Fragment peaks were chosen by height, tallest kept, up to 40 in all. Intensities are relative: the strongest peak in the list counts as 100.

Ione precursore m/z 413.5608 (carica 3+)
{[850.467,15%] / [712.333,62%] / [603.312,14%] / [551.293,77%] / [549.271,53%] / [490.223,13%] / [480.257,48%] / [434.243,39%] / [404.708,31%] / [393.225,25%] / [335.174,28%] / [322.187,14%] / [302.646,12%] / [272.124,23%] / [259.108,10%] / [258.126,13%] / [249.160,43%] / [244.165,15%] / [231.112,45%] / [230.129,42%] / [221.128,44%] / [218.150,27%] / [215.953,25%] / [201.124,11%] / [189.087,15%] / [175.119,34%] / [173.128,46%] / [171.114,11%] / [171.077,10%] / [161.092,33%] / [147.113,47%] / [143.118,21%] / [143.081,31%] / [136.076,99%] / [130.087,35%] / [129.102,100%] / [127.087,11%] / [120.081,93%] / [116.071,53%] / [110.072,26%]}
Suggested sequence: STSLDKEFIAK
Confidence in the match: 0.90
Modified residues: none; Elemental formula: C55H91N13O19; Monoisotopic mass: 1237.6554 Da; Explained intensity: 28%; Bonds covered: 4 of 10; Measured neutral mass: 1237.661 Da; Order not shown by the fragments: S1-T2, S3-L4, D5-I9
Annotated peaks:
y_1 147.11
y_2 218.15
y_7 850.47
b_2 189.09
y_1-H2O 129.10
y_1-NH3 130.09
y_2-NH3 201.12
b_2-H2O 171.08
a_2 161.09
imm. F 120.08
Probably co-isolated: IYDVGMK, 2+, precursor 413.21. Ions: y_3 335.17, y_4 434.24, y_5 549.27, y_6 712.33

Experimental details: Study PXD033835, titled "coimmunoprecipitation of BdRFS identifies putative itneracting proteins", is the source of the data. The sample material stems from Brachypodium distachyon. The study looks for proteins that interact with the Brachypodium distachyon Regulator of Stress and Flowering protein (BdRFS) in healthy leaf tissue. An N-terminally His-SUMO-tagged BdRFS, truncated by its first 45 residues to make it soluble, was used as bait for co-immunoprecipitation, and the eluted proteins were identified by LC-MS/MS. Conditions of this sample: material: leaf; health: healthy; extract: co-immunoprecipitation eluate, in-gel trypsin digest. The proteins were cleaved with trypsin. Acquisition details: instrument Q Exactive HF, fragmentation HCD.